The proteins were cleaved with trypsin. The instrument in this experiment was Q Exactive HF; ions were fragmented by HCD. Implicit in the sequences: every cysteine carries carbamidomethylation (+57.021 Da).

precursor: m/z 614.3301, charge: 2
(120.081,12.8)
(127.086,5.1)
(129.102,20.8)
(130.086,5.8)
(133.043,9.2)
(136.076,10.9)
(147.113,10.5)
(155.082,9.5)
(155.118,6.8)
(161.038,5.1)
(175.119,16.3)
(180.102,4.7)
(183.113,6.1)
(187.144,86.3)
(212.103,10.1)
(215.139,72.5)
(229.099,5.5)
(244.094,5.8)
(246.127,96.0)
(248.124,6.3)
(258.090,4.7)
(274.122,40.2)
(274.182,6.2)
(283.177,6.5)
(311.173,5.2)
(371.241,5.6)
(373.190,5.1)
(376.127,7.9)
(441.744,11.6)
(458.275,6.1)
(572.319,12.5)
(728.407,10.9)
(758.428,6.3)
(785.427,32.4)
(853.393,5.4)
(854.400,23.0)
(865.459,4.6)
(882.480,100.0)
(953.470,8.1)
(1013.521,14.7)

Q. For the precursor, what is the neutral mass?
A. Applying (m/z − 1.00728) × 2 yields 1226.646 Da.

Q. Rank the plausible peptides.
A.
1) TLMPGGVNSPVR	almost certain, 99%

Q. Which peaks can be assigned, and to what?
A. {"127.086": "PG-CO internal", "155.082": "PG internal", "175.119": "y1", "187.144": "a2", "212.103": "PGG internal", "215.139": "b2", "229.099": "MP internal", "311.173": "PGGV internal", "371.241": "y3", "441.744": "y9^2", "458.275": "y4", "572.319": "y5", "728.407": "y7", "785.427": "y8", "865.459": "y9-NH3", "882.480": "y9", "1013.521": "y10"}

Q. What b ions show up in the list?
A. b2.